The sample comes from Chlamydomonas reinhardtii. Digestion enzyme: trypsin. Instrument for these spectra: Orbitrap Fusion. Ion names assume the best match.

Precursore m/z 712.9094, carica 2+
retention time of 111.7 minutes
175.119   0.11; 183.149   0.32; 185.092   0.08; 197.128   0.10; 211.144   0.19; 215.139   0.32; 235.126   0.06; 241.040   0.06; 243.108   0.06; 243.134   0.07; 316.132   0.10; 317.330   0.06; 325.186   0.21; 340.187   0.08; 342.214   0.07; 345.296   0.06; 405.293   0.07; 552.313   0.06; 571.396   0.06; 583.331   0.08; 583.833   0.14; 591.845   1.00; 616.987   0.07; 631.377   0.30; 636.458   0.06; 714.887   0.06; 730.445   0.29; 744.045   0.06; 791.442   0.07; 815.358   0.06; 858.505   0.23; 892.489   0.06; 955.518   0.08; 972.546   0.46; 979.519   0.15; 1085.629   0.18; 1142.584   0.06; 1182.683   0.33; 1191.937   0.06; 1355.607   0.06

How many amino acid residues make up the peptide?
12 residues.

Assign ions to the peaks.
175.119 = y(1) +R, 631.377 = y(5), 730.445 = y(6) +V, 858.505 = y(7) +Q, 972.546 = y(8) +N, 1085.629 = y(9) +L, 1182.683 = y(10) +P, 591.845 = y(10)++, 243.134 = b(2) +EL, 340.187 = b(3) +P, 955.518 = y(8)-NH3, 583.331 = y(10)-NH3++, 215.139 = a(2), 183.149 = int(LP-CO), 211.144 = int(LP), 243.108 = int(NQ), 325.186 = int(PLN), 552.313 = int(PLNQV)

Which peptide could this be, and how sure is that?
ELPLNQVTELLR
Est. probability: 99%

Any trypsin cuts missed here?
No missed sites.

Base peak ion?
The identity of the m/z 591.845 peak is y(10)++: the last 10 residues (PLNQVTELLR), charge 2+.

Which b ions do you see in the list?
b2 and b3.